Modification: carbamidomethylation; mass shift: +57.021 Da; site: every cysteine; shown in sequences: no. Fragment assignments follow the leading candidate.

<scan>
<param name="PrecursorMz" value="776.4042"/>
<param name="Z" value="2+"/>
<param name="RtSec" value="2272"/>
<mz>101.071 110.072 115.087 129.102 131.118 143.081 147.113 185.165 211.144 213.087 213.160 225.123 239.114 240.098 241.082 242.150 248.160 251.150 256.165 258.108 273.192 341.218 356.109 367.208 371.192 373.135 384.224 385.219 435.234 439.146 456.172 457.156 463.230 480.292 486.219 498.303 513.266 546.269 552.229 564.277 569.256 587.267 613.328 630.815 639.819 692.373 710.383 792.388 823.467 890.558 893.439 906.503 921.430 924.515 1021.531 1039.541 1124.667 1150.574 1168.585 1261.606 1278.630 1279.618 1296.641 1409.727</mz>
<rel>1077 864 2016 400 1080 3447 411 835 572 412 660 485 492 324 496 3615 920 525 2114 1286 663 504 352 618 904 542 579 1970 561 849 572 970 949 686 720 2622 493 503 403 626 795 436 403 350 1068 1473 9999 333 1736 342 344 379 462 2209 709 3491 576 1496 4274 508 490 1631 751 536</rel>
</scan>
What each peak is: 147.113 y1 | 248.160 y2 | 385.219 y3 | 498.303 y4 | 613.328 y5 | 710.383 y6 | 823.467 y7 | 924.515 y8 | 1039.541 y9 | 1168.585 y10 | 1296.641 y11 | 1409.727 y12 | 143.081 b1 | 256.165 b2 | 384.224 b3 | 513.266 b4 | 129.102 y1-H2O | 367.208 y3-H2O | 480.292 y4-H2O | 692.373 y6-H2O | 906.503 y8-H2O | 1021.531 y9-H2O | 1278.630 y11-H2O | 1279.618 y11-NH3 | 639.819 y11-H2O^2 | 115.087 a1 | 211.144 int(LP) | 213.087 int(PD) | 239.114 int(HT) | 240.098 int(QE-H2O) | 242.150 int(LQ) | 251.150 int(LH) | 258.108 int(QE) | 371.192 int(LQE) | 373.135 int(QED) | 463.230 int(PDLH) | 486.219 int(LQED) | 564.277 int(PDLHT) | 101.071 Q immonium | 110.072 H immonium
Peptide call: [+43.0058]-VLQEDTLPDLHTK (90%)
Modifications: carbamylation on the N-terminus
Error: -0.1 ppm
Share of listed intensity explained: 80%
Bond coverage: 12 of 12
Source protein: Basigin (Bsg, P18572)
Position in protein: 177-189
Protein's organism: Mus musculus
Precursor neutral mass: 1550.794 Da
Order not fixed by the main ion series: none

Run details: Sample organism: Mus musculus. A biotinylated, photoreactive chemoproteomics probe mimicking the osteogenic oxysterol 20(S)-hydroxycholesterol was used to map its protein interactors in membranes of living mouse fibroblasts. Probe pulldowns with competition by 20(S)-hydroxycholesterol and related sterols were quantified by TMT multiplexing or label-free analysis. Biotinylated probe pulldowns from NIH3T3 cell lysates; on-bead reduction, alkylation and trypsin digestion; C18 stage-tip desalting; TMT6/TMT10 labelling or label-free; Orbitrap Eclipse with real-time search and Q Exactive HF. Sample details: strain: NIH3T3; material: cell lysate; extract: biotinylated 20(S)-hydroxycholesterol probe pulldown. Digest: trypsin. MS/MS fragmentation: HCD.